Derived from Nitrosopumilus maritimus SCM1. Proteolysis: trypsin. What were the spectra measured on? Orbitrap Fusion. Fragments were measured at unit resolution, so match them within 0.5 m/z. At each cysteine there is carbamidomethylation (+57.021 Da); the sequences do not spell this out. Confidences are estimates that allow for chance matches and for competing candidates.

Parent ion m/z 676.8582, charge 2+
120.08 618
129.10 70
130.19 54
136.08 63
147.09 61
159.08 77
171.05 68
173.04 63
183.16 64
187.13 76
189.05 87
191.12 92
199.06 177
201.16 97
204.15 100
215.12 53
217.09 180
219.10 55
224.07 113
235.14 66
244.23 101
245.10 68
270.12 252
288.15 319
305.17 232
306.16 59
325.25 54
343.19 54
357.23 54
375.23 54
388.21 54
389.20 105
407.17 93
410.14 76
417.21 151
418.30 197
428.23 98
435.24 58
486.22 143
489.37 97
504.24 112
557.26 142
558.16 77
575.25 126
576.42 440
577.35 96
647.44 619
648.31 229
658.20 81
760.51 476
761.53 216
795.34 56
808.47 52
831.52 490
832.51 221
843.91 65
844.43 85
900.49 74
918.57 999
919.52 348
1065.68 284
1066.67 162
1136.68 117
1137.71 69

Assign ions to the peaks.
y1 +K 147.09 | y2 +G 204.15 | y3 +T 305.17 | y4 +L 418.30 | y5 +A 489.37 | y6 +S 576.42 | y7 +A 647.44 | y8 +L 760.51 | y9 +A 831.52 | y10 +S 918.57 | y11 +F 1065.68 | y12 +A 1136.68 | b2 +ES 217.09 | b3 +A 288.15 | b4 +F 435.24 | y1-H2O 129.10 | y2-NH3 187.13 | y10-H2O 900.49 | b2-H2O 199.06 | b3-H2O 270.12 | b4-H2O 417.21 | b5-H2O 504.24 | b6-H2O 575.25 | a2 189.05 | a4 407.17 | imm F 120.08 | y6 isotope 577.35 | y7 isotope 648.31 | y8 isotope 761.53 | y9 isotope 832.51 | y10 isotope 919.52 | y11 isotope 1066.67 | y12 isotope 1137.71

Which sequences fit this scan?
ESAFSALASALTGK 99%

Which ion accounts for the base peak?
m/z 918.57 is identified as y10, representing the last 10 residues (SALASALTGK), charge 1+.